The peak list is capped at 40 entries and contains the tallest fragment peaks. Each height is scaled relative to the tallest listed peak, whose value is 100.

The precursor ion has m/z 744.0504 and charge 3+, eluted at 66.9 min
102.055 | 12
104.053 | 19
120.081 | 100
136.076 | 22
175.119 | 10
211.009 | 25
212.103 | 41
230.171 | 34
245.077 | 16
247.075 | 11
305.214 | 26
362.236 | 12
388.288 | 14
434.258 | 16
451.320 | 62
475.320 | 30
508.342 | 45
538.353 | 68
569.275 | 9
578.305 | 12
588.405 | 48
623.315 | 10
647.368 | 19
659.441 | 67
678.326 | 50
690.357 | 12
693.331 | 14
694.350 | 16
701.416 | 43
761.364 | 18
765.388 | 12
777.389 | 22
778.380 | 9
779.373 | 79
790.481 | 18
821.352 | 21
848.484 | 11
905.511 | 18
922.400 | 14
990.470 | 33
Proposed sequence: (+304.21)-EEDTPNFTGSFYSK(+304.21)
Estimated confidence: 0.90
Modifications: a TMTpro tag on the N-terminus and a TMTpro tag on K14
Formula: C88[13C]14H150N18[15N]4O33
Backbone bonds with an ion: 8 of 13
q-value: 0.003
Matched peaks:
102.055 | 12 (Imm-E)
104.053 | 19 (unassigned)
120.081 | 100 (Imm-F)
136.076 | 22 (Imm-Y)
175.119 | 10 (unassigned)
211.009 | 25 (unassigned)
212.103 | 41 (internal PN)
230.171 | 34 (unassigned)
245.077 | 16 (internal ED)
247.075 | 11 (unassigned)
305.214 | 26 (intact tag)
362.236 | 12 (unassigned)
388.288 | 14 (unassigned)
434.258 | 16 (b1+)
451.320 | 62 (y1+)
475.320 | 30 (unassigned)
508.342 | 45 (unassigned)
538.353 | 68 (y2+)
569.275 | 9 (unassigned)
578.305 | 12 (unassigned)
588.405 | 48 (unassigned)
623.315 | 10 (unassigned)
647.368 | 19 (unassigned)
659.441 | 67 (unassigned)
678.326 | 50 (b3+)
690.357 | 12 (unassigned)
693.331 | 14 (unassigned)
694.350 | 16 (unassigned)
701.416 | 43 (y3+)
761.364 | 18 (b4-H2O+)
765.388 | 12 (unassigned)
777.389 | 22 (unassigned)
778.380 | 9 (unassigned)
779.373 | 79 (b4+)
790.481 | 18 (unassigned)
821.352 | 21 (unassigned)
848.484 | 11 (y4+)
905.511 | 18 (unassigned)
922.400 | 14 (unassigned)
990.470 | 33 (b6+)

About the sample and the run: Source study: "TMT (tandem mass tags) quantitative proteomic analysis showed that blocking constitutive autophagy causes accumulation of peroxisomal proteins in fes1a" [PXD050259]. The sample analysed here came from Arabidopsis thaliana. Conditions of this sample: material: seedlings; medium: MS solid medium. The digest was prepared with trypsin. The measurements used Q Exactive HF as the mass spectrometer and HCD for fragmentation.